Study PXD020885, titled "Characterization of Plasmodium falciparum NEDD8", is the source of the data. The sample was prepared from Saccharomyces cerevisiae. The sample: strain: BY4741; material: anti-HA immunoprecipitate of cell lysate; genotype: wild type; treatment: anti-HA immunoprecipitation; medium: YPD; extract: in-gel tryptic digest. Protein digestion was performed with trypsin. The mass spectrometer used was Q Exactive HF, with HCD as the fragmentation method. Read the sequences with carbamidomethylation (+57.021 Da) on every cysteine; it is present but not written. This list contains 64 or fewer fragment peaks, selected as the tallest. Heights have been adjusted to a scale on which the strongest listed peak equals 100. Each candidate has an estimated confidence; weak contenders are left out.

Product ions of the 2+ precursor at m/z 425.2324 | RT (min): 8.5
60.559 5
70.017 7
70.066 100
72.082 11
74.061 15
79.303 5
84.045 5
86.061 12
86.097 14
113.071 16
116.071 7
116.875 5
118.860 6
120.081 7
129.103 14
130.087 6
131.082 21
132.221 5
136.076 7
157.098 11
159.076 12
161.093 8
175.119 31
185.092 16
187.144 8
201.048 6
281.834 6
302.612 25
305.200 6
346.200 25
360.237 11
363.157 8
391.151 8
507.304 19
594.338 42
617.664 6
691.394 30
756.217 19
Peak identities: Imm-P = 70.066; Imm-T = 74.061; Imm-F = 120.081; a2 = 131.082; internal PS-CO = 157.098; b2 = 159.076; y1 = 175.119; internal PS = 185.092; y6(2+) = 346.200; y3 = 360.237; y4 = 507.304; y5 = 594.338; y6 = 691.394
Candidate peptides:
1) GTPSFGKR - almost certain, 99%
Chemical formula: C37H60N12O11
Calculated monoisotopic mass: 848.4505 Da
Mass error: -0.2 ppm
Bonds covered: 5 of 7